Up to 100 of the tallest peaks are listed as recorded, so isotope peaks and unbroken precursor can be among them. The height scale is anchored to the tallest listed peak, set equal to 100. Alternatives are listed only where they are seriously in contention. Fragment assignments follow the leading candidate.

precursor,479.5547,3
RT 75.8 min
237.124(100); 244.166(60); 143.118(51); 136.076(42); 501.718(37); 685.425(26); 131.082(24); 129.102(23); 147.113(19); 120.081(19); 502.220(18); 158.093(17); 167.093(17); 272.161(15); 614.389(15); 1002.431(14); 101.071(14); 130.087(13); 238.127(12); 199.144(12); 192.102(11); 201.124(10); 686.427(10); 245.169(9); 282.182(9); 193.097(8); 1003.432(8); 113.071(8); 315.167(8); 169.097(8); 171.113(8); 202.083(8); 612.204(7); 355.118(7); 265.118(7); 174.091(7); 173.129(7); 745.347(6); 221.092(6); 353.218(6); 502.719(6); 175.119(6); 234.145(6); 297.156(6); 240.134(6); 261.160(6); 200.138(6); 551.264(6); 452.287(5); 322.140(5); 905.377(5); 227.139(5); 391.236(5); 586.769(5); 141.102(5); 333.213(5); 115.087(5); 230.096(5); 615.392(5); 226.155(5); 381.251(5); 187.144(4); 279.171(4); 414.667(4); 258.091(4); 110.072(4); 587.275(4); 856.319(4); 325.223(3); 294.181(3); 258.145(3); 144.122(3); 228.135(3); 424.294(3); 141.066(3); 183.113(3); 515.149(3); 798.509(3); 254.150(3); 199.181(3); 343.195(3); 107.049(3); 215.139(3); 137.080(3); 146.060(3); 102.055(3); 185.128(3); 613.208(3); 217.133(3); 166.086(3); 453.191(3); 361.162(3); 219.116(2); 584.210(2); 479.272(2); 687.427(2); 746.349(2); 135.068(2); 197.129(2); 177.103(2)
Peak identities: 110.072 is immonium H | 120.081 is immonium F | 129.102 is y1-H2O | 130.087 is y1-NH3 | 136.076 is immonium Y | 137.080 is immonium Y isotope | 147.113 is y1 | 237.124 is a2 | 238.127 is a2 isotope | 265.118 is b2 | 294.181 is y2 | 322.140 is b3 | 391.236 is y3 | 453.191 is y6++ | 501.718 is y7++ | 502.220 is y7++ isotope | 502.719 is y7++ 2nd isotope | 515.149 is int(C[Carbamidomethyl]H[Carbamidomethyl]C[Carbamidomethyl]) | 551.264 is y4 | 586.769 is y9++ | 587.275 is y9++ isotope | 612.204 is int(PC[Carbamidomethyl]H[Carbamidomethyl]C[Carbamidomethyl]) | 613.208 is int(PC[Carbamidomethyl]H[Carbamidomethyl]C[Carbamidomethyl]) isotope | 745.347 is y5 | 746.349 is y5 isotope | 856.319 is int(PC[Carbamidomethyl]H[Carbamidomethyl]C[Carbamidomethyl]PF) | 905.377 is y6 | 1002.431 is y7 | 1003.432 is y7 isotope
Putative IDs:
1) TYGLPC[Carbamidomethyl]H[Carbamidomethyl]C[Carbamidomethyl]PFK (highly likely)
Elemental formula: C64H93N17O17S2 | Theoretical neutral mass: 1435.6377 Da | Mass error: +3.2 ppm | Explained intensity: 41% | Cleavages seen: 9 of 10 | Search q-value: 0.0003 | Protein match: Ganglioside GM2 activator (GM2A, P17900) | Taxon: Homo sapiens | Observed mass: 1435.642 Da | Residues the ladder does not order: T1-Y2

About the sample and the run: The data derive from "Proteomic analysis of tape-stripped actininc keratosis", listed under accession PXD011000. Biological source: Homo sapiens. Sample conditions: material: skin stratum corneum (tape strip); clinical group: actinic keratosis lesion. The protease used was trypsin. The spectra come from Q Exactive, and fragmentation was by HCD.